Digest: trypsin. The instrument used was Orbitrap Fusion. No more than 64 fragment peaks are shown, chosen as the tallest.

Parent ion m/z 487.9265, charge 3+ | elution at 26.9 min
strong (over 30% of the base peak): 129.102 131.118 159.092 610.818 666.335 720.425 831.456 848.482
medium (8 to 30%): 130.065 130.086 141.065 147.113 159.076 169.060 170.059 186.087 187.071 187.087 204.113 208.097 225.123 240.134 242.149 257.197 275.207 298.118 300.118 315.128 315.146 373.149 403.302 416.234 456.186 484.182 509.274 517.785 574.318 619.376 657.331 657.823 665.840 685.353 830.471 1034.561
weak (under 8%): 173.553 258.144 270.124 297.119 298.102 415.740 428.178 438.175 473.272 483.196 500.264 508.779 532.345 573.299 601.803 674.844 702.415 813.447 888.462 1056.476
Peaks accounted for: y1-H2O at 129.10; y1-NH3 at 130.09; y1 at 147.11; int GE-CO at 159.08; imm. W at 159.09; int GE-H2O at 169.06; int QG at 186.09; int GE at 187.07; b2-NH3 at 225.12; int EK-H2O at 240.13; b2 at 242.15; y2-H2O at 257.20; int EK at 258.14; y2 at 275.21; int QGE-H2O at 297.12; int QGE at 315.13; int WQ at 315.15; int GEW at 373.15; y3 at 403.30; y7-H2O++ at 415.74; y7-NH3++ at 416.23; int SEKK at 473.27; y8-H2O++ at 508.78; y8-NH3++ at 509.27; y8++ at 517.79; y4 at 532.35; y9-H2O++ at 573.30; y10++ at 610.82; y5 at 619.38; y11-H2O++ at 665.84; y11-NH3++ at 666.34; y11++ at 674.84; y6-H2O at 702.42; y6 at 720.43; y7-H2O at 830.47; y7-NH3 at 831.46; y7 at 848.48; y8 at 1034.56
Peptide call: IQGEWQTSEKKK, 0.99
Modifications: none; Backbone bonds with an ion: 10 of 11; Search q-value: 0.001; Measured neutral mass: 1460.758 Da; Order not fixed by the main ion series: G3-E4